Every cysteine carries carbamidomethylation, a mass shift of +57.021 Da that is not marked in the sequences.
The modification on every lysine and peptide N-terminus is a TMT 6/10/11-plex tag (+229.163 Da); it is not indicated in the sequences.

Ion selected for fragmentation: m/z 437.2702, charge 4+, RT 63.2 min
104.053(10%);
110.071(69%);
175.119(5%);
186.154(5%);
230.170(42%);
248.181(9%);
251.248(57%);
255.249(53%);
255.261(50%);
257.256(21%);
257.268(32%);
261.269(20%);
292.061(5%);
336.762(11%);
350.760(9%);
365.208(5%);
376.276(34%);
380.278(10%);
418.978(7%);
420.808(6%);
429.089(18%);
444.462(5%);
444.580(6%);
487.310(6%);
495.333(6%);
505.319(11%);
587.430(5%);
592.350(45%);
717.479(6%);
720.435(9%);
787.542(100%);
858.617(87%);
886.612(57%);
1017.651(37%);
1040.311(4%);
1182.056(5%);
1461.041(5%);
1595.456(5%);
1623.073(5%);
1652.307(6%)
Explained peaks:
* 104.053 = imm M
* 110.071 = imm H
* 230.170 = tag ion
* 350.760 = b2^2
* 365.208 = y4^2
* 376.276 = y1
* 487.310 = y2-H2O
* 505.319 = y2
* 587.430 = b1
* 592.350 = y3
* 787.542 = b3
* 858.617 = a4
* 886.612 = b4
* 1017.651 = b5
ID: KLSVMHSEK
Est. probability: 0.99
Molecular formula: C69[13C]12H139N16[15N]3O20S; Error: +2.2 ppm; Observed mass: 1745.052 Da; Residues whose order the peaks leave open: none

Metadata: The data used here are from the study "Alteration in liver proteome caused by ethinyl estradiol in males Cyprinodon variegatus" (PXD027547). The biological source of the sample is Cyprinodon variegatus. The sample: run type: fraction series; material: liver; sex: male; TMT mix: 5 ethinyl estradiol 100 ng/L pools and 5 solvent control (DMSO) pools; time: 7 days exposure. Proteins were subjected to digestion with trypsin. Instrument = LTQ Orbitrap Elite.